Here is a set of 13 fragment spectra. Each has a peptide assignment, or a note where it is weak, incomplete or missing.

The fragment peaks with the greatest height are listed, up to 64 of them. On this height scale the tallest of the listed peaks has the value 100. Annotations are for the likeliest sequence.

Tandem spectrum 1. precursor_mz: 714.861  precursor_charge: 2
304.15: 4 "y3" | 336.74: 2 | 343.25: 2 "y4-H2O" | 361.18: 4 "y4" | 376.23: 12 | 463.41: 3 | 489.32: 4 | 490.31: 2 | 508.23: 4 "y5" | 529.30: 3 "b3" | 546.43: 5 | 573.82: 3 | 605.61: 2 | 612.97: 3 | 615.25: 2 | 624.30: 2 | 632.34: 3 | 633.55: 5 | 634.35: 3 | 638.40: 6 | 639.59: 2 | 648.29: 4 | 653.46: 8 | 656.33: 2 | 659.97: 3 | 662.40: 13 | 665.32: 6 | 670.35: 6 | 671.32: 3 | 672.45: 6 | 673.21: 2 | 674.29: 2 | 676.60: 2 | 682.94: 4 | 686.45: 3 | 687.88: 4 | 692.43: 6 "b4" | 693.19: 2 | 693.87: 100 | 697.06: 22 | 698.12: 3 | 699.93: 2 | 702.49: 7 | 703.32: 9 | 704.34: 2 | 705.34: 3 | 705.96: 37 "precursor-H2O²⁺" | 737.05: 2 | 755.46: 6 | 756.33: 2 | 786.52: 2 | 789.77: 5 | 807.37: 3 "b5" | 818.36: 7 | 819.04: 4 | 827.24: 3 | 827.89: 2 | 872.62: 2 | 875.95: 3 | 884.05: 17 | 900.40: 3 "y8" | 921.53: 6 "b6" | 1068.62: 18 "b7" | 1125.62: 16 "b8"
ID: [TMT6plex]-SVLYDNFGPTS - firm

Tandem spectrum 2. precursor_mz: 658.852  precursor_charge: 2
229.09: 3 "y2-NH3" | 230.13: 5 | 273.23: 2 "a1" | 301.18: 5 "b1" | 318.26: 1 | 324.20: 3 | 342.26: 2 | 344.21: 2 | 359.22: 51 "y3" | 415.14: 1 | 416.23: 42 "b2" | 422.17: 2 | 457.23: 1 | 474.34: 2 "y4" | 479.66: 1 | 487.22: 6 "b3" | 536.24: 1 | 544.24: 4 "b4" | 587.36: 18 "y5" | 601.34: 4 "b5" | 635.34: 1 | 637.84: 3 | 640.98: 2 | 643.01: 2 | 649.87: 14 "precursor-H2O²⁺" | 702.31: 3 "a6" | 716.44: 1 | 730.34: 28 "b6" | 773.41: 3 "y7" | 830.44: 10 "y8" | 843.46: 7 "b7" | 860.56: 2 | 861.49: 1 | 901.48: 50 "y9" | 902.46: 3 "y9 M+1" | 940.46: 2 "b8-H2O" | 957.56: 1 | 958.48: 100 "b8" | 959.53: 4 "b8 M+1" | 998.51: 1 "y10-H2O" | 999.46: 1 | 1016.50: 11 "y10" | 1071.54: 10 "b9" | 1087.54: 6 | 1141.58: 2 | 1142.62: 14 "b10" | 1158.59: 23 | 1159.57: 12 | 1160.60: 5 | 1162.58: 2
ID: [TMT6plex]-ADAGGELDLAR - firm

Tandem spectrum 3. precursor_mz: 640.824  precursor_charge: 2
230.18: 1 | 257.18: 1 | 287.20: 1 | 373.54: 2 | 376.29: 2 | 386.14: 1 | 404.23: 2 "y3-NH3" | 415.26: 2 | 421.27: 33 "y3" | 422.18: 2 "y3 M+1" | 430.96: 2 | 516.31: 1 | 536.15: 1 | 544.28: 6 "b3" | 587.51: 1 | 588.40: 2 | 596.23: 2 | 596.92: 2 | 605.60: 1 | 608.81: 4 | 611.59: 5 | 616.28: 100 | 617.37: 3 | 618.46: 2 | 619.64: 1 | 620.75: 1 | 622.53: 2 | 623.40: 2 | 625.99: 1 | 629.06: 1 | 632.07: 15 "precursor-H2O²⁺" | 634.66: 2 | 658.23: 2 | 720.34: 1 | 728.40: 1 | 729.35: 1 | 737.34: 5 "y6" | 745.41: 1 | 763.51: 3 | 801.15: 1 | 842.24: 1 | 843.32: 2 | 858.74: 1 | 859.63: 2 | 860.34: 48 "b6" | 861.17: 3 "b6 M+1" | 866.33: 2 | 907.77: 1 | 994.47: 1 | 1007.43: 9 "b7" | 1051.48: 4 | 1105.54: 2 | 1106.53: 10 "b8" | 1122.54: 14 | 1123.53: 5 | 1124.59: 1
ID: [TMT6plex]-GQENSDFVR - firm

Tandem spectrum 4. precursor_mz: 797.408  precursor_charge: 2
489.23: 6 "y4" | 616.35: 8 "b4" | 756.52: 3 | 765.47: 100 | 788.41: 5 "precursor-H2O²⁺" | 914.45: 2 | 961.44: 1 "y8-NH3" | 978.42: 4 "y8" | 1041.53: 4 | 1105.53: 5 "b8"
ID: [TMT6plex]-GTLDQM[Oxidation]VDQVSR - tentative

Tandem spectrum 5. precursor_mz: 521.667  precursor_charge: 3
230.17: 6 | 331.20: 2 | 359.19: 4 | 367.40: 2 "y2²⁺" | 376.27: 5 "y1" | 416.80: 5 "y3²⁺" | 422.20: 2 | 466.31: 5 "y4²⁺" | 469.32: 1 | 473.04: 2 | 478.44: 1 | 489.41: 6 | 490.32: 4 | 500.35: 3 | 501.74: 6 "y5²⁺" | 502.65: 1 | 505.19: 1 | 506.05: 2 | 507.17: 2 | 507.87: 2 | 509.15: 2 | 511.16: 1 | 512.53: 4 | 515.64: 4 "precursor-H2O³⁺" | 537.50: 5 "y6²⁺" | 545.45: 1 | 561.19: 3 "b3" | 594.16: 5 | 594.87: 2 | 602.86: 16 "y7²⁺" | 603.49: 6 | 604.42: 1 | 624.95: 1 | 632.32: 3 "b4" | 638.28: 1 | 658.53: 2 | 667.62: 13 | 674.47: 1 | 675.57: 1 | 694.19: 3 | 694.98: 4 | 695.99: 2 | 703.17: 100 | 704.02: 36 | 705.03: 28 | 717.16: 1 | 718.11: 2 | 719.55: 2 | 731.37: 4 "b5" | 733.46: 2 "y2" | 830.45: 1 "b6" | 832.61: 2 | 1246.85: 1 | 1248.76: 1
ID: [TMT6plex]-EMAAVVK[TMT6plex]K[TMT6plex] - firm

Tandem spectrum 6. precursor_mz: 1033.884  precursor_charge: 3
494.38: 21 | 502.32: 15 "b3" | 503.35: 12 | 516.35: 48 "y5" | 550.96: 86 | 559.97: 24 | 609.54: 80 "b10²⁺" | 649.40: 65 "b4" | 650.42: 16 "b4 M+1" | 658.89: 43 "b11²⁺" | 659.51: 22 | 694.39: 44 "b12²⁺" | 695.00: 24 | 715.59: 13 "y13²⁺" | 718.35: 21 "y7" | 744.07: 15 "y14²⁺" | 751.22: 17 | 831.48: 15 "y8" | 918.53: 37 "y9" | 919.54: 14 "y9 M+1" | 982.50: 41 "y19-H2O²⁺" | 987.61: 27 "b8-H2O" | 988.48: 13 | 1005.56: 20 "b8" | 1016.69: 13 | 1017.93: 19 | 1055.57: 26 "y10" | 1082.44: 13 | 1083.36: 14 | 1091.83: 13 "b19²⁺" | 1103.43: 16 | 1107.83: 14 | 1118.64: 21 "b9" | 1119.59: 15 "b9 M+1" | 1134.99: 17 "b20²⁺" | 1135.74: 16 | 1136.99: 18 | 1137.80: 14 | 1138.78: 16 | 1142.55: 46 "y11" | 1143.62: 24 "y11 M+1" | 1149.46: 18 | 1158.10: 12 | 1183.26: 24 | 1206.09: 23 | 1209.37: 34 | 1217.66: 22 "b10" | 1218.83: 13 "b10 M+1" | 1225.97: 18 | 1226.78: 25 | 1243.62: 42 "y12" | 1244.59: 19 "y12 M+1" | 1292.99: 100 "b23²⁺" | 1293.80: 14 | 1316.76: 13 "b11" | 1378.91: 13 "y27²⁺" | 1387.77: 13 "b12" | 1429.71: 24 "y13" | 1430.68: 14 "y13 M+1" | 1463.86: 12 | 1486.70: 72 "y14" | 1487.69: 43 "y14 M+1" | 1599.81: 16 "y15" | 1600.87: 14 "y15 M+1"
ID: [TMT6plex]-NSAFPTGTIVVALLGWTSHSISDGNGLR - firm

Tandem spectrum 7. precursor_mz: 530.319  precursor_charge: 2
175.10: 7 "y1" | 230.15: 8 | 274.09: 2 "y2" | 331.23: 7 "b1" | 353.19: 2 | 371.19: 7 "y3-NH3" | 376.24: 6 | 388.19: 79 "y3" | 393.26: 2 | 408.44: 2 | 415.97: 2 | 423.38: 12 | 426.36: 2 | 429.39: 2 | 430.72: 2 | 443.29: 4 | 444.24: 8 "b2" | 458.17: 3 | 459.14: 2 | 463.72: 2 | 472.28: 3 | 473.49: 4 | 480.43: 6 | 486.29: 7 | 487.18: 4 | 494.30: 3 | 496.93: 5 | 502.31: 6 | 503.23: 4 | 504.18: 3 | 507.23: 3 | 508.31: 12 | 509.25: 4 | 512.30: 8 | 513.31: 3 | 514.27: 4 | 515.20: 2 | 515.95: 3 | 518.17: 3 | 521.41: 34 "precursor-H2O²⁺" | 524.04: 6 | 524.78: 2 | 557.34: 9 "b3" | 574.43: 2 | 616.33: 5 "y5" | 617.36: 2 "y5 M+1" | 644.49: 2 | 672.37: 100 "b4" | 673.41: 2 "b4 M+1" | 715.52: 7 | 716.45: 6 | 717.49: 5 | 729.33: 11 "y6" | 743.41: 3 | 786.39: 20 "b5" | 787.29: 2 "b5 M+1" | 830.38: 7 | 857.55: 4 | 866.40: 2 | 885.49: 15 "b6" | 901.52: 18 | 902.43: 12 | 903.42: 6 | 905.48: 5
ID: [TMT6plex]-TILDNVR - firm

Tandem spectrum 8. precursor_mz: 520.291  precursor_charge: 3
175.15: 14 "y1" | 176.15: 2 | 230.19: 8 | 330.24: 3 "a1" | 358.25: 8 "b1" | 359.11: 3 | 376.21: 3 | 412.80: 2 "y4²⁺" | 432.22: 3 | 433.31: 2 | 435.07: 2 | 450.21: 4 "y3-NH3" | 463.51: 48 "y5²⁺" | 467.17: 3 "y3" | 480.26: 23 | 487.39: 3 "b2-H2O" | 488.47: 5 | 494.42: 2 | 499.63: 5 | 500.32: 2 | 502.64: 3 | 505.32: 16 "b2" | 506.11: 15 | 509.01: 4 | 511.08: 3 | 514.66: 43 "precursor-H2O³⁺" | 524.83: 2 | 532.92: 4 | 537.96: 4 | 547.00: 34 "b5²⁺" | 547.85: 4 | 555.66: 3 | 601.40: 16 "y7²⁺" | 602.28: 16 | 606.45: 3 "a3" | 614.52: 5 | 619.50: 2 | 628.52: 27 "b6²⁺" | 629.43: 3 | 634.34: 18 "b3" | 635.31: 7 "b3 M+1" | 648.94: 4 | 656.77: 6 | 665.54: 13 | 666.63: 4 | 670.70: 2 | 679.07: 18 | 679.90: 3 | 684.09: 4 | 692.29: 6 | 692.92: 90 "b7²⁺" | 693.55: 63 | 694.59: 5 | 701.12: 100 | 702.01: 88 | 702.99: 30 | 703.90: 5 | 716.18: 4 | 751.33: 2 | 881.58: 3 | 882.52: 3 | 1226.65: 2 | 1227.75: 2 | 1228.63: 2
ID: [TMT6plex]-QFETK[TMT6plex]YER - firm

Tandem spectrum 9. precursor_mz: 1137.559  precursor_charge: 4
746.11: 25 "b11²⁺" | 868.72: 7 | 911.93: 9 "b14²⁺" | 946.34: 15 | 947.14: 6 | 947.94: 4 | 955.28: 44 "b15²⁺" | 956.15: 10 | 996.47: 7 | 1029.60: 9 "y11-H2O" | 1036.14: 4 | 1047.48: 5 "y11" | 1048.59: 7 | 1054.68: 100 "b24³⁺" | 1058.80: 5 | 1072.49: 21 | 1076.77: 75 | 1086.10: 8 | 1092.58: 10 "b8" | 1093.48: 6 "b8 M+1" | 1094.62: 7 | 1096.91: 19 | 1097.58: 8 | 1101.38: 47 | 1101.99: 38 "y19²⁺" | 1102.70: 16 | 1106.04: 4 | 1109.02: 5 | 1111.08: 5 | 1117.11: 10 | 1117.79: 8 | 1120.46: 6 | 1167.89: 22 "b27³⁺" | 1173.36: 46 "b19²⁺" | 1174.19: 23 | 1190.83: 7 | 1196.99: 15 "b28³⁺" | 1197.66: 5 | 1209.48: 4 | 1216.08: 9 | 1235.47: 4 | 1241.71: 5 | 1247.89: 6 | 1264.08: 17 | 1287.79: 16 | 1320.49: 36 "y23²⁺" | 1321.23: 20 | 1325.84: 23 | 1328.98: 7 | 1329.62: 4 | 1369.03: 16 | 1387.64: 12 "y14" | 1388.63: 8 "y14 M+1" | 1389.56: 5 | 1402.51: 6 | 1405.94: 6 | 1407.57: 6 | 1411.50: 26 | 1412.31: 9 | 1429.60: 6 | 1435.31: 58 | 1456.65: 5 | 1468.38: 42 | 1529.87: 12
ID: [TMT6plex]-ADDTFEALRIEPFSSPPELPDVM[Oxidation]K[TMT6plex]PQDSGGSANEQAVQ - good

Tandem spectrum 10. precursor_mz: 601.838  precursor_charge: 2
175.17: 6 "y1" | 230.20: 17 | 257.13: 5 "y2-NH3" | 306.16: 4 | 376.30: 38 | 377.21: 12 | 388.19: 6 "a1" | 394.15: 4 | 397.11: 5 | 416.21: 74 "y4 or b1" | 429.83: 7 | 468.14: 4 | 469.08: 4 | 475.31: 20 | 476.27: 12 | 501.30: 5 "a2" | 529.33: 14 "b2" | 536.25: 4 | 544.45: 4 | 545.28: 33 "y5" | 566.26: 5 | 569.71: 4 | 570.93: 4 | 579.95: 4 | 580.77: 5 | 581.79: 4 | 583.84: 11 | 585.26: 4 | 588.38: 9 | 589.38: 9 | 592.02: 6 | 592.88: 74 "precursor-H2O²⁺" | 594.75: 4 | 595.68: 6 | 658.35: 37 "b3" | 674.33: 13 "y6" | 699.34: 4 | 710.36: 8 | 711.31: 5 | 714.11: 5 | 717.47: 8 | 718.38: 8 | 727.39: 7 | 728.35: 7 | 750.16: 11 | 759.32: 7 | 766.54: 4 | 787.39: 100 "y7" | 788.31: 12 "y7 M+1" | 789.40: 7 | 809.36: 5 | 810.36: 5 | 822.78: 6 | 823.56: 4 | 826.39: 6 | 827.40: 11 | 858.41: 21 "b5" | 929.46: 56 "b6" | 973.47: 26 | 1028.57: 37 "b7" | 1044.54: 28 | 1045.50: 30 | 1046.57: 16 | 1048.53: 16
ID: [TMT6plex]-WIEEAAVR - firm

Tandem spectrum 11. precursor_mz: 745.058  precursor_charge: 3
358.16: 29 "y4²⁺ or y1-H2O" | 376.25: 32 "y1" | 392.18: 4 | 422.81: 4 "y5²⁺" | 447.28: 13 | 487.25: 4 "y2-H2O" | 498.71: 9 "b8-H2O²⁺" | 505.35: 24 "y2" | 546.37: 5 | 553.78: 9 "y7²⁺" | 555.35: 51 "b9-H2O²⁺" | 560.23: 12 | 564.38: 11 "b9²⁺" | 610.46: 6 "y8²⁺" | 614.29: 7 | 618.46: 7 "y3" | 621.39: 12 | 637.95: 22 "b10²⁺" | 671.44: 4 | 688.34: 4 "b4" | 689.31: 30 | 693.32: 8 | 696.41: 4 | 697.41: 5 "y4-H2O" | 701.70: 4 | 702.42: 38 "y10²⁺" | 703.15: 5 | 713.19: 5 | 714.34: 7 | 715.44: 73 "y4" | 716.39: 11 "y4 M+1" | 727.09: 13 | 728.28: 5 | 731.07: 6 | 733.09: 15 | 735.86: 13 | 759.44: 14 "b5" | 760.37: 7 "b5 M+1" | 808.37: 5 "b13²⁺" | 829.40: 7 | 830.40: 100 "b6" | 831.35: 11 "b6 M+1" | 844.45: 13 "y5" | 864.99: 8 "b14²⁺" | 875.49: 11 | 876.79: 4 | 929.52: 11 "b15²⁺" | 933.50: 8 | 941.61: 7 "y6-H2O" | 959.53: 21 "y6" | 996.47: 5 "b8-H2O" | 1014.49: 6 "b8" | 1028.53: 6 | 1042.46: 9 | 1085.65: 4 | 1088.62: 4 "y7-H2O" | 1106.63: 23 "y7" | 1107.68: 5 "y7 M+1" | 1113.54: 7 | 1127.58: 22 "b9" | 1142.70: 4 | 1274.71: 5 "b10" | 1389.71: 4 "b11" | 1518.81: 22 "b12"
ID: [TMT6plex]-AEEEAAPSIFDEPLEK[TMT6plex] - firm

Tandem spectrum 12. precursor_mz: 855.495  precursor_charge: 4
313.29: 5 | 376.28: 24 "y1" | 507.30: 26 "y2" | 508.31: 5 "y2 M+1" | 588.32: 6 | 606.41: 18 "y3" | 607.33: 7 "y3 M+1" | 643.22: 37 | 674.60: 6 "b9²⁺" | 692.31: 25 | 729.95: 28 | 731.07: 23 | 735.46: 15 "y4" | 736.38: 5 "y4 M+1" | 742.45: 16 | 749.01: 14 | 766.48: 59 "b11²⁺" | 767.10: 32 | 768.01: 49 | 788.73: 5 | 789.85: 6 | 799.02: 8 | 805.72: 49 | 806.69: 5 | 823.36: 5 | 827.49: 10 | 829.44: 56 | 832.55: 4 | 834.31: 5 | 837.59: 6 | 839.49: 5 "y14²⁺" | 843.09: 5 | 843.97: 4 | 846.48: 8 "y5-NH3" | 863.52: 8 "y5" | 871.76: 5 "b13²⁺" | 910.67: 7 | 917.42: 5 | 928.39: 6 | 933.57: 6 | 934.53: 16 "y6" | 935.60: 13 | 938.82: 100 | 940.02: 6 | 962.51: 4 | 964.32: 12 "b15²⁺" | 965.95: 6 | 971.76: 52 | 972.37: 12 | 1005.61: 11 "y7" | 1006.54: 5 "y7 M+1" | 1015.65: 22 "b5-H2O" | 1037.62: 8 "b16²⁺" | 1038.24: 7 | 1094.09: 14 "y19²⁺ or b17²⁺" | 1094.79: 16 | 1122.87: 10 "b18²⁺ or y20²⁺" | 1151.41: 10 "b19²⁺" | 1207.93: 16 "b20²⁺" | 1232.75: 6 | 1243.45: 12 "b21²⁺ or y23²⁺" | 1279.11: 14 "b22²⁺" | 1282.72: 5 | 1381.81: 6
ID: [TMT6plex]-K[TMT6plex]LAYVAAGDLAPINAFIGGLAAQEVMK[TMT6plex] - firm

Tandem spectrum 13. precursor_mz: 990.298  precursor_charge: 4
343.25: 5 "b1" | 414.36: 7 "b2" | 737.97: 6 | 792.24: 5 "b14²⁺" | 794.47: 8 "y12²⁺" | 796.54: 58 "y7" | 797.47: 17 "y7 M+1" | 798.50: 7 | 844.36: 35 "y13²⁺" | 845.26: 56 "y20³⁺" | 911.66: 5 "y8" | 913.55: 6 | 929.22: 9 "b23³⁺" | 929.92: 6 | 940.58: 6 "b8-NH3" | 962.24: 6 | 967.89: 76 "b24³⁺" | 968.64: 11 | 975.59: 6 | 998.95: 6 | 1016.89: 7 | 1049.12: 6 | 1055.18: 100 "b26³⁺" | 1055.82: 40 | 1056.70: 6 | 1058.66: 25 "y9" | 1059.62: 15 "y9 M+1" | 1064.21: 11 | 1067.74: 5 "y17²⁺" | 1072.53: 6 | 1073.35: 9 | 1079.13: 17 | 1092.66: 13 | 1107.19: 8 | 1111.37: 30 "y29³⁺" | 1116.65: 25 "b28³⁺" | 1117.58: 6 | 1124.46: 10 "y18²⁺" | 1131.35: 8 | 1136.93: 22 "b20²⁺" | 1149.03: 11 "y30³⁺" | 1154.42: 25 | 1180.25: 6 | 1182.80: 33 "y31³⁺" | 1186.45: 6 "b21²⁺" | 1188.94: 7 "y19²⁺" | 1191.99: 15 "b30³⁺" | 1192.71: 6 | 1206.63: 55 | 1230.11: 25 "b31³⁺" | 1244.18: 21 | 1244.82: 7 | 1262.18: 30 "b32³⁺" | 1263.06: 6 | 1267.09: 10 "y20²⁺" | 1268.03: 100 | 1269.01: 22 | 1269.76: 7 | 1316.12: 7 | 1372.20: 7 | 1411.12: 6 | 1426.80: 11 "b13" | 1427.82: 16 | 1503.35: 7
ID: [TMT6plex]-LATLGGSQALGLDREIGNFEVGK[TMT6plex]DFDALLINPR - firm

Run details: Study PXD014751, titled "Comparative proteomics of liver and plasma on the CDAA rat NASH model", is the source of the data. The sample analysed here came from Rattus norvegicus. Sample conditions: strain: Han Wistar (RjHan:WI); time: 12 weeks on diet; diet: CDAA and CSAA animals mixed in one TMT plex. Peptides were generated by digestion with trypsin. Note that the data were acquired on Orbitrap Fusion Lumos with CID fragmentation. Low-resolution MS/MS; allow 0.5 m/z on fragment masses.